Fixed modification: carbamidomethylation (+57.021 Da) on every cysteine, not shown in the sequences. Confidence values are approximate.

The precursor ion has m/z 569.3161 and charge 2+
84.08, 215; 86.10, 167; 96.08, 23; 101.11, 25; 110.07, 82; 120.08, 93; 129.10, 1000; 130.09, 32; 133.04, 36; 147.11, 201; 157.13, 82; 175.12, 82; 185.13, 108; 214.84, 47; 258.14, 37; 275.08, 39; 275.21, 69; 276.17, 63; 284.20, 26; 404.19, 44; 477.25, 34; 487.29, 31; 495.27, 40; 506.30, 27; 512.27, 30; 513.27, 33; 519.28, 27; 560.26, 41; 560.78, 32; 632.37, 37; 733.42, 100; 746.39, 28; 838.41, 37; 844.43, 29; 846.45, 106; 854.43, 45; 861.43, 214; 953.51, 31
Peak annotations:
mz,ion
129.10,y(1)-H2O
84.08,Imm-K-NH3
147.11,y(1)
86.10,Imm-L/I
185.13,b(2)
157.13,a(2)
110.07,Imm-H
275.21,y(2)
854.43,y(7)
477.25,y(8)++
130.09,y(1)-NH3
953.51,y(8)
487.29,y(4)
284.20,b(3)
101.11,Imm-K
Peptide: LAVTEHPDKK (very strong)
Calculated monoisotopic mass: 1136.6190 Da; Precursor error: -1.2 ppm; Matched intensity: 63%; Taxon: Nasonia vitripennis

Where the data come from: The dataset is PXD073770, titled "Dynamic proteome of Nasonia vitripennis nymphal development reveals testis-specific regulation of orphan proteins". The sample was obtained from Nasonia vitripennis. Proteolytic enzyme: trypsin. Which instrument? Q Exactive HF.